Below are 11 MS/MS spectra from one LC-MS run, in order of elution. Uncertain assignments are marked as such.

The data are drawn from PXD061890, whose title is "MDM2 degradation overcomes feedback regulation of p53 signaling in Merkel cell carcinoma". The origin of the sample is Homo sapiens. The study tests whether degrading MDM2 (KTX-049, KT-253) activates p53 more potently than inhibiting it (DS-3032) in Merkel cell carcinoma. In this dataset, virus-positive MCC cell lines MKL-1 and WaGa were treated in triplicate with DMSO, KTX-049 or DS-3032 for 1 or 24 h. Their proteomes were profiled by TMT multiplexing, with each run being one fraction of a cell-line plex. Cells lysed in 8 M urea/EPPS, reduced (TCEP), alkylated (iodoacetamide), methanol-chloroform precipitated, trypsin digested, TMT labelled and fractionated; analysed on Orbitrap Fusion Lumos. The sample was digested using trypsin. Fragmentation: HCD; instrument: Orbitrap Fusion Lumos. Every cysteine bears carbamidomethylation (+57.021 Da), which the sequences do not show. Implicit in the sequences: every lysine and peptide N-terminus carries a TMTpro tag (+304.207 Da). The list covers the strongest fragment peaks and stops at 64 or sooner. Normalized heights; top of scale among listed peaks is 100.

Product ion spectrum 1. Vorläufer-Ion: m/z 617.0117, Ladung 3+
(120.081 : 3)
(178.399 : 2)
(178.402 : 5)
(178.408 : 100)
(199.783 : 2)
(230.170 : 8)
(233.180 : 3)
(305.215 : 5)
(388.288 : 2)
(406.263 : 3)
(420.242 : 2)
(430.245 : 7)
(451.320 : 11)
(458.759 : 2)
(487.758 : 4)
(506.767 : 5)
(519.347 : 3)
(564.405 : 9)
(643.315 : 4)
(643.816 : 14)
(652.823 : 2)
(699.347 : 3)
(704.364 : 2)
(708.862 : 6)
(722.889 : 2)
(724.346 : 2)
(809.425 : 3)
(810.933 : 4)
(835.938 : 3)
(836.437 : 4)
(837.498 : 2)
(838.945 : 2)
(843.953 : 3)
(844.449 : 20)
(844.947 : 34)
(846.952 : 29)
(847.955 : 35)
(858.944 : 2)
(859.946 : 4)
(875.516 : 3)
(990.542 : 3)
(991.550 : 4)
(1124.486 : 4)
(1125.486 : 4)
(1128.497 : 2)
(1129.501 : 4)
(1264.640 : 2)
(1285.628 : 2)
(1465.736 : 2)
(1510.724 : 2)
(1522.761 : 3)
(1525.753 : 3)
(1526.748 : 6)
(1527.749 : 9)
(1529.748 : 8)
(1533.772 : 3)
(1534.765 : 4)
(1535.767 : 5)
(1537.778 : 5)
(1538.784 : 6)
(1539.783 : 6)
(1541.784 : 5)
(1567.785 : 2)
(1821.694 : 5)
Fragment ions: 451.32 = y1+ +K; 564.41 = y2+ +L; 837.50 = y5+ +SAD; 487.76 = y6++ +D[+21.9819]; 406.26 = b1+ +T; 519.35 = b2+ +L; 875.52 = b5+ +VQE; 1285.63 = b9+; 305.22 = cleaved tag
Best hit: TLVQEDSADLK with a sodium ion in place of a proton (+21.982 Da); the site is not settled (40%)

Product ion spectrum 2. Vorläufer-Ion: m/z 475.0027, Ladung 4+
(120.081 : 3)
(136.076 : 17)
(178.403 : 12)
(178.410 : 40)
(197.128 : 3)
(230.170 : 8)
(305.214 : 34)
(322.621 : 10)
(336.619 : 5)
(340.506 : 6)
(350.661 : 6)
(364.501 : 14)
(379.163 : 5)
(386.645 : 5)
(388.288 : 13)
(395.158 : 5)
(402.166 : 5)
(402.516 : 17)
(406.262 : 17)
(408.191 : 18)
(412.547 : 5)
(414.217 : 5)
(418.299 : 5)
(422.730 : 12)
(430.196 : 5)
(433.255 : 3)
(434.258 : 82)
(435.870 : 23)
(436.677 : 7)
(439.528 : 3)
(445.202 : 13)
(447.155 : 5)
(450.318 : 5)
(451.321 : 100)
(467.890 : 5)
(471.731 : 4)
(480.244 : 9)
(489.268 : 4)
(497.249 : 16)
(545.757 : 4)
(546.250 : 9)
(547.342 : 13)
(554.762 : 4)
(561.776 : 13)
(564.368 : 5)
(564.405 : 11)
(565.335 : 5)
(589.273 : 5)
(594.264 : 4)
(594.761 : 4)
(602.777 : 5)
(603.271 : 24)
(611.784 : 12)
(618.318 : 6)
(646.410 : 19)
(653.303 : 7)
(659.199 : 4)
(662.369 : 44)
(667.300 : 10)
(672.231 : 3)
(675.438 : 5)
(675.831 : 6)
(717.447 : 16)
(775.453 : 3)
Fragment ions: 451.32 = y1+ +K; 564.41 = y2+ +I; 480.24 = y5++ +D[+37.9469]NQ; 561.78 = y6++ +Y; 618.32 = y7++ +L; 675.83 = y8++ +D; 434.26 = b1+ +E; 547.34 = b2+ +L; 662.37 = b3+ +D; 775.45 = b4+ +L; 675.44 = y3-NH3+; 471.73 = y5-NH3++; 406.26 = a1+; 136.08 = Imm-Y; 305.21 = cleaved tag
Best hit: ELDLYDNQIK with a calcium ion in place of two protons (+37.947 Da); the site is not settled (90%)

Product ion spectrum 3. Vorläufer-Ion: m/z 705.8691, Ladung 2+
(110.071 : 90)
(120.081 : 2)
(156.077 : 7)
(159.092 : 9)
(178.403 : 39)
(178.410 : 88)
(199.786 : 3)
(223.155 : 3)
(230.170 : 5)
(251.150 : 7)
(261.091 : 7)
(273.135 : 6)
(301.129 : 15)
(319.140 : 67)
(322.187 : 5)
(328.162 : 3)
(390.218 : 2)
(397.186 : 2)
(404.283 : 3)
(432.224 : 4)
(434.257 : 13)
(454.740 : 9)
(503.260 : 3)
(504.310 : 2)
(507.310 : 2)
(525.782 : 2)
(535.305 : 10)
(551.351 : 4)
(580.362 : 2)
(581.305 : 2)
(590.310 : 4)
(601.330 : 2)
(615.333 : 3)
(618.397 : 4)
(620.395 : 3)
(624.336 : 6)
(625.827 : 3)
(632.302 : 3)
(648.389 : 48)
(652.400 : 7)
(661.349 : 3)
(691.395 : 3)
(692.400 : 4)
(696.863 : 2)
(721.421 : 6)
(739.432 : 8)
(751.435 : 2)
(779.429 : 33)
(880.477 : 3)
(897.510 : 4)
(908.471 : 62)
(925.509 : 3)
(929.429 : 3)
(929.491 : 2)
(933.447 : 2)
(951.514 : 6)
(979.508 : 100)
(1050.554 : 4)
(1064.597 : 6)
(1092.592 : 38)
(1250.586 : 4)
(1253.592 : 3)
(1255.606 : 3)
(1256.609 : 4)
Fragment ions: 319.14 = y2+ +HY; 432.22 = y3+ +L; 503.26 = y4+ +A; 632.30 = y5+ +E; 434.26 = b1+ +E; 535.31 = b2+ +T; 648.39 = b3+ +L; 779.43 = b4+ +M; 908.47 = b5+ +E; 979.51 = b6+ +A; 1092.59 = b7+ +L; 615.33 = b8++ +H; 301.13 = y2-H2O+; 507.31 = a2+; 620.40 = a3+; 751.44 = a4+; 880.48 = a5+; 951.51 = a6+; 1064.60 = a7+; 696.86 = prec-H2O++; 223.16 = int LH-CO; 251.15 = int LH; 261.09 = int ME; 322.19 = int ALH; 110.07 = Imm-H
Best hit: ETLMEALHY (99%)
Mods: only the fixed ones | Intensity explained: 66% | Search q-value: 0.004 | Cleavage: one end was not made by the enzyme

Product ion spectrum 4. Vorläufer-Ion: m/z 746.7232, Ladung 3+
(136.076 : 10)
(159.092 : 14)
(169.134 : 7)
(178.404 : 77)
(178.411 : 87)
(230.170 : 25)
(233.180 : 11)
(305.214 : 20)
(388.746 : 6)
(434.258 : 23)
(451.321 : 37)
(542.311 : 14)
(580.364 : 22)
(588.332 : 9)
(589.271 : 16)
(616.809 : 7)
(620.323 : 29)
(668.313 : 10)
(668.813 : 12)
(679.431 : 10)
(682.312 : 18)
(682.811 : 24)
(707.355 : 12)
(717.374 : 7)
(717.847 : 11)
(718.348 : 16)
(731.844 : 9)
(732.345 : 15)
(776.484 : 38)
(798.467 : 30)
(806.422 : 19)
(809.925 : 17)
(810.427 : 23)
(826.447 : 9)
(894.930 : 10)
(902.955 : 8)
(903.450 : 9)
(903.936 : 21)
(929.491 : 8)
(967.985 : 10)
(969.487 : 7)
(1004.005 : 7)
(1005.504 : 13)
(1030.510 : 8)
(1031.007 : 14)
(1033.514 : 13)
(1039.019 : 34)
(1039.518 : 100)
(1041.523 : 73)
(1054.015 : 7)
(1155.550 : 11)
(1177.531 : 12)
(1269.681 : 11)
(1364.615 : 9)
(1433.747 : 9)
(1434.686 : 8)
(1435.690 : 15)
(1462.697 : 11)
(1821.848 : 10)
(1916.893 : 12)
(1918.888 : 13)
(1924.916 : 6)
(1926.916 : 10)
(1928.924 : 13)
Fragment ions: 451.32 = y1+ +K; 580.36 = y2+ +E; 679.43 = y3+ +V; 776.48 = y4+ +P; 388.75 = y4++; 1269.68 = y8+; 809.93 = y11++ +SVY; 902.96 = y13++ +AD; 434.26 = b1+ +E; 620.32 = b3+ +AD; 707.36 = b4+ +S; 806.42 = b5+ +V; 969.49 = b6+ +Y; 1177.53 = b8+ +GE[+21.9819]; 136.08 = Imm-Y; 159.09 = Imm-W; 305.21 = cleaved tag; 810.43 = y11++ 13C; 903.45 = y13++ 13C
Best hit: EADSVYGEWVPVEK and a sodium ion in place of a proton (+21.982 Da), position not fixed by the fragments (90%)

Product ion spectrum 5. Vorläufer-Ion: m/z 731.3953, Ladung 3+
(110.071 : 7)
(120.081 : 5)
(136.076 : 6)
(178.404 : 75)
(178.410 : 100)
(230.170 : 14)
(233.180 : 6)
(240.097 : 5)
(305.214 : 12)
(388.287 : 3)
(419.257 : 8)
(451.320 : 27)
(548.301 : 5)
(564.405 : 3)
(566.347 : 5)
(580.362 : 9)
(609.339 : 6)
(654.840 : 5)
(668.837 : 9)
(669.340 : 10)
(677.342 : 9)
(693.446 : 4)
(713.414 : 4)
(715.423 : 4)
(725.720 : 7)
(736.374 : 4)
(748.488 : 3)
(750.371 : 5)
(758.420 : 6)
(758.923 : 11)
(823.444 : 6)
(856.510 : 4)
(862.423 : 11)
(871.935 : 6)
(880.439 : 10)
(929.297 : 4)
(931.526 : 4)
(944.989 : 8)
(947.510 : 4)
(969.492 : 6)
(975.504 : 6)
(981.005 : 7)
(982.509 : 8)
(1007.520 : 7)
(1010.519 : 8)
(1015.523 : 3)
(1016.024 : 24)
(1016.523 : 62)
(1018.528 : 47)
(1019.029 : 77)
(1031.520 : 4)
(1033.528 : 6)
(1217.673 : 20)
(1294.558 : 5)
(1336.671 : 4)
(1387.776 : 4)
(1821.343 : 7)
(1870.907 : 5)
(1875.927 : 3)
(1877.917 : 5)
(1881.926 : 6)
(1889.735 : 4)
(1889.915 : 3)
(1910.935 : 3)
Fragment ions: 451.32 = y1+ +K; 580.36 = y2+ +E; 693.45 = y3+ +L; 856.51 = y4+ +Y; 1217.67 = y7+ +PLE[+21.9819]; 609.34 = y7++; 1387.78 = y9+ +GI; 758.42 = y10++ +Q; 419.26 = b1+ +N; 548.30 = b2+ +E; 677.34 = b3+ +E; 862.42 = b5+ +QG; 975.50 = b6+ +I; 1336.67 = b9+ +PLE[+21.9819]; 947.51 = a6+; 725.72 = prec-NH3+++; 136.08 = Imm-Y; 305.21 = cleaved tag; 758.92 = y10++ 13C
Best hit: NEEQGIPLEYLEK with a sodium ion in place of a proton (+21.982 Da) (unlocalised) (90%)

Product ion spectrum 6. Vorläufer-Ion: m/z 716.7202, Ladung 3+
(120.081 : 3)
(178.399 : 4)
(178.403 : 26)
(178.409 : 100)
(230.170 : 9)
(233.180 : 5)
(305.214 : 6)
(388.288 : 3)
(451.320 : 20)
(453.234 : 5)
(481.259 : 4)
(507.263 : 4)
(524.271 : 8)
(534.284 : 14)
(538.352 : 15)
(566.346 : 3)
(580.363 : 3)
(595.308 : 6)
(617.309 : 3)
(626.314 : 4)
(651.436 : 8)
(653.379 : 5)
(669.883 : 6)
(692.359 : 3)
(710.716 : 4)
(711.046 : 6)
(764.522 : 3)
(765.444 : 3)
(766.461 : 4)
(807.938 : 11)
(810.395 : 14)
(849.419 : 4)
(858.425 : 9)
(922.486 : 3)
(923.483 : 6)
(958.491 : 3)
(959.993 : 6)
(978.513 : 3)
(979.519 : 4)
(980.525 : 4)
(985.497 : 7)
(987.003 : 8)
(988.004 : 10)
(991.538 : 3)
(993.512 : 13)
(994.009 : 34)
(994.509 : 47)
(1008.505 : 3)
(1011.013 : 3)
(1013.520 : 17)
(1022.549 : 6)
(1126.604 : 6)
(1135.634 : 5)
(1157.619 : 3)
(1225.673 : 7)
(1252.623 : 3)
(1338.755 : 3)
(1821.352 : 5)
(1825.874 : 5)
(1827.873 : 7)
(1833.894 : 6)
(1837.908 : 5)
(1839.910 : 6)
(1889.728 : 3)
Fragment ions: 451.32 = y1+ +K; 580.36 = y2+ +E; 765.44 = y4+ +NA; 1013.52 = y6+ +PE[+21.9819]; 507.26 = y6++; 1126.60 = y7+ +L; 1225.67 = y8+ +V; 1338.76 = y9+ +I; 669.88 = y9++; 807.94 = y11++ +FE; 534.28 = b2+ +ND; 810.40 = b4+ +FE; 923.48 = b5+ +I; 1022.55 = b6+ +V; 1135.63 = b7+ +L; 710.72 = prec-H2O+++; 711.05 = prec-NH3+++; 120.08 = Imm-F; 305.21 = cleaved tag
Best hit: NDFEIVLPENAEK with a sodium ion in place of a proton (+21.982 Da); the site is not settled (90%)

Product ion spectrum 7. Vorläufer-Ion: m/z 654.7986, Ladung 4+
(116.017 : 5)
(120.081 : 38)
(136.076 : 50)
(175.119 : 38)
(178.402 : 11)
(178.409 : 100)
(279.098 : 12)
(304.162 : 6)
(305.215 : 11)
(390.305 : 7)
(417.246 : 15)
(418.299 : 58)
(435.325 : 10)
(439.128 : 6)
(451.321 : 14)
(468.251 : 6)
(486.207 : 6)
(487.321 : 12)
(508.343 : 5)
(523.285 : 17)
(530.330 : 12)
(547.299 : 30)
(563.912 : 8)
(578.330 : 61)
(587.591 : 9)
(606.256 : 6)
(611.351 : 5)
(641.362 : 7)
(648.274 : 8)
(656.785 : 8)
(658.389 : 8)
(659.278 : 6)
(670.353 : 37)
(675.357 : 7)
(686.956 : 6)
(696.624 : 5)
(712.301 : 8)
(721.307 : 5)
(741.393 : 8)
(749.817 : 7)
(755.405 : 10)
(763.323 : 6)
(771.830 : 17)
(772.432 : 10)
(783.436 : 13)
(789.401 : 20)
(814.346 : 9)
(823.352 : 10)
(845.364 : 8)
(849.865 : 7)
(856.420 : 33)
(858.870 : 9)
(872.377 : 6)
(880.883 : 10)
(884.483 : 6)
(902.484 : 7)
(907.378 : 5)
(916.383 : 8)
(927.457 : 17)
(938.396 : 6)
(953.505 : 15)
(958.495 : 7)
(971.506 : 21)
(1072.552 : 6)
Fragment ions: 175.12 = y1+ +R; 304.16 = y2+ +E; 417.25 = y3+ +L; 530.33 = y4+ +L; 658.39 = y5+ +Q; 772.43 = y6+ +N; 958.50 = y8+ +GE; 721.31 = y12++; 771.83 = y13++ +T; 845.36 = y14++ +F; 880.88 = y15++ +A; 938.40 = y16++ +D; 418.30 = b1+ +L; 578.33 = b2+ +C; 741.39 = b3+ +Y; 856.42 = b4+ +D; 927.46 = b5+ +A; 641.36 = y5-NH3+; 755.41 = y6-NH3+; 712.30 = y12-H2O++; 763.32 = y13-NH3++; 872.38 = y15-NH3++; 390.31 = a1+; 279.10 = int YD; 439.13 = int CYD; 120.08 = Imm-F; 136.08 = Imm-Y; 305.22 = cleaved tag
Best hit: LCYDAFTENMAGENQLLER with a calcium ion in place of two protons (+37.947 Da) (unlocalised) (90%)

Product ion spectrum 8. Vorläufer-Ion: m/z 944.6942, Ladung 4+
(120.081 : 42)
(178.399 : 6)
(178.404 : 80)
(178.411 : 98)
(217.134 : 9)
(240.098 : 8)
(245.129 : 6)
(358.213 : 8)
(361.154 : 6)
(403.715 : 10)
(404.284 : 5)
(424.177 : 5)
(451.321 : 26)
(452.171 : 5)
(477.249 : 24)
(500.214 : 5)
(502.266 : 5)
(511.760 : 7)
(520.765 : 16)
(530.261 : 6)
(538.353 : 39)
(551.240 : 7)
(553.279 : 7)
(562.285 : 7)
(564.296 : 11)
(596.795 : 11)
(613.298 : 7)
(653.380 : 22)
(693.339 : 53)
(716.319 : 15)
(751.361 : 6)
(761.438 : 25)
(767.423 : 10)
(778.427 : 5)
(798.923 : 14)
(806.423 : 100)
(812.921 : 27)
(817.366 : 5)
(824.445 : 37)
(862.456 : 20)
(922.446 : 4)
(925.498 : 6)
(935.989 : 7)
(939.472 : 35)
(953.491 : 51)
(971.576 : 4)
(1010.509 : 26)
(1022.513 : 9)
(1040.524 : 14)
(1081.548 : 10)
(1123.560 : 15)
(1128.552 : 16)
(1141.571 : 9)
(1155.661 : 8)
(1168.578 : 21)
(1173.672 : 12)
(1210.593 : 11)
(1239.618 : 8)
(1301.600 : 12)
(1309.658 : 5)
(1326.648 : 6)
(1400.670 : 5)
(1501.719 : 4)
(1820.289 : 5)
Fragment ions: 451.32 = y1+ +K; 538.35 = y2+ +S; 653.38 = y3+ +D; 767.42 = y4+ +N; 824.45 = y5+ +G; 939.47 = y6+ +N[+0.9840]; 1010.51 = y7+ +A; 1081.55 = y8+ +A; 1168.58 = y9+ +S; 1239.62 = y10+ +A; 1326.65 = y11+ +S; 564.30 = b3+ +GSD; 693.34 = b4+ +E; 806.42 = b5+ +L; 953.49 = b6+ +F; 1040.52 = b7+ +S; 1141.57 = b8+ +T; 1301.60 = b9+ +C; 1400.67 = b10+ +V; 1501.72 = b11+ +T; 922.45 = y6-NH3+; 1022.51 = b7-H2O+; 1123.56 = b8-H2O+; 778.43 = a5+; 925.50 = a6+; 217.13 = int PF-CO; 245.13 = int PF; 358.21 = int PFI; 361.15 = int TCV; 120.08 = Imm-F
Best hit: GSDELFSTCVTNGPFIMSSNSASAAN[+0.9840]GNDSK isolated at M+1 (90%)
Mods: deamidation on N26 | Intensity explained: 55%

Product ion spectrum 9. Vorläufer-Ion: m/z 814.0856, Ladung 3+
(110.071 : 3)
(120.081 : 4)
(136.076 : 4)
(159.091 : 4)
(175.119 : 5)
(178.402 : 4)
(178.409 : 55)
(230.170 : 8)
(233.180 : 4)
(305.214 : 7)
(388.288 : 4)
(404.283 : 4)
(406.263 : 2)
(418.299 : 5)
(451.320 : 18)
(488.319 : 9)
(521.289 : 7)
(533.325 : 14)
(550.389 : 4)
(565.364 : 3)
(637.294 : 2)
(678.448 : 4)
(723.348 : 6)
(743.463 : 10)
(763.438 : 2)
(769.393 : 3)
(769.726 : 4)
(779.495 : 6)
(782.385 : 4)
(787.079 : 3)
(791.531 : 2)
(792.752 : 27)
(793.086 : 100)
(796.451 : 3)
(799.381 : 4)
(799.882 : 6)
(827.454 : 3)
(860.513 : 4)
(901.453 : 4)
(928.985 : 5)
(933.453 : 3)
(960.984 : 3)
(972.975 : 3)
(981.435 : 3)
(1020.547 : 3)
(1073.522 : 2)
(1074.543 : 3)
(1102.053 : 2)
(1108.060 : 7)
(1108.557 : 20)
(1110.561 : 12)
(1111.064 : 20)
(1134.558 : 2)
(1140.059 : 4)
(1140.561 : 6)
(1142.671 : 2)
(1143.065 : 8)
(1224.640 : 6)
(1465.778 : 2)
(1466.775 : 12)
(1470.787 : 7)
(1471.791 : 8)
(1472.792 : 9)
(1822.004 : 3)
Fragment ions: 451.32 = y1+ +K; 678.45 = y3+ +VQ; 779.50 = y4+ +T; 1142.67 = y7+ +LLD[+21.9819]; 406.26 = b1+ +T; 521.29 = b2+ +D; 723.35 = b4+ +SD; 981.44 = b6+ +EE; 792.75 = prec-CH4SO+++; 305.21 = cleaved tag
Best hit: TDSDEEVAM[+15.9949]LLDTVQK plus a sodium ion in place of a proton (+21.982 Da), site not determined (40%)

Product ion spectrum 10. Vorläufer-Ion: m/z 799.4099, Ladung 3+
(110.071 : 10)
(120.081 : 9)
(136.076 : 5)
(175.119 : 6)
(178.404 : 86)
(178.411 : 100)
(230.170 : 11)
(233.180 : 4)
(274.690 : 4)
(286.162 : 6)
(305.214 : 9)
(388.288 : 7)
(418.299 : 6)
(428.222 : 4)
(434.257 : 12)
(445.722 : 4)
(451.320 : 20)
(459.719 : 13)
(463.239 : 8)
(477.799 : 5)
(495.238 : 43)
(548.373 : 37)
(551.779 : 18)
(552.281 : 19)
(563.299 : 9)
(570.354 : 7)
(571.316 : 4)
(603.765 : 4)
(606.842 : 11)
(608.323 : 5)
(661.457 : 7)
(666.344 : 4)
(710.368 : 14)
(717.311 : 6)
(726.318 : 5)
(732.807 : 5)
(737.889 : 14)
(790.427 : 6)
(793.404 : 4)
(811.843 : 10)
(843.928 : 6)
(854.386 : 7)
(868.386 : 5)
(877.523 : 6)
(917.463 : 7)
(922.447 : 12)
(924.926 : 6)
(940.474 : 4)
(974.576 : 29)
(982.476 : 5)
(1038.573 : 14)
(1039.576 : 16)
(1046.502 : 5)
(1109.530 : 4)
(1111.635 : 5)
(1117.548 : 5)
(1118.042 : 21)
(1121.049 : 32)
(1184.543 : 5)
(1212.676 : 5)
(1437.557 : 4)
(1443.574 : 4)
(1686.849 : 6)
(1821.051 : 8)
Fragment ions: 451.32 = y1+ +K; 548.37 = y2+ +P; 274.69 = y2++; 661.46 = y3+ +L; 1212.68 = y8+; 606.84 = y8++; 737.89 = y10++ +FD; 1686.85 = y12+ +PD; 843.93 = y12++; 917.46 = y13++ +F; 434.26 = b1+ +E; 563.30 = b2+ +E; 710.37 = b3+ +F; 922.45 = b5+ +PD; 1184.54 = b7+ +FD; 793.40 = prec-H2O+++; 120.08 = Imm-F; 305.21 = cleaved tag
Best hit: EEFPDFDEETGILPK with a sodium ion in place of a proton (+21.982 Da); the site is not settled (90%)

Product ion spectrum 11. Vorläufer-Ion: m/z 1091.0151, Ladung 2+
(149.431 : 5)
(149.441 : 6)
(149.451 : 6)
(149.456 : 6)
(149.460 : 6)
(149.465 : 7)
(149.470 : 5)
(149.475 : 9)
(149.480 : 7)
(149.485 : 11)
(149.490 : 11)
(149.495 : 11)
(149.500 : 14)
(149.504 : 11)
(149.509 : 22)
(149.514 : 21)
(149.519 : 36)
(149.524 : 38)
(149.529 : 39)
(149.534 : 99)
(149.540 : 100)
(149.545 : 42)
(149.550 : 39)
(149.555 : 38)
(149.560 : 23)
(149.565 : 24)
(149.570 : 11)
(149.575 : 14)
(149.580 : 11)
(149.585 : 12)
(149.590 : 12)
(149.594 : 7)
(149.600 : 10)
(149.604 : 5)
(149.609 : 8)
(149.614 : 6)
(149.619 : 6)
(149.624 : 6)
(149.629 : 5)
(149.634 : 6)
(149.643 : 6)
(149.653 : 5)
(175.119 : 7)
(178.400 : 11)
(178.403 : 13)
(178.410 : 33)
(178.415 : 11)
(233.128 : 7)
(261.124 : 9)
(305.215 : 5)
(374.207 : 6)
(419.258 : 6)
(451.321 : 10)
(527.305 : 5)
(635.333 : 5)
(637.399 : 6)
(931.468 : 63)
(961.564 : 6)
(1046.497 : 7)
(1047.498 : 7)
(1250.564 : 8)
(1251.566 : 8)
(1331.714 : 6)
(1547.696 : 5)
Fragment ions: none
Best hit: unknown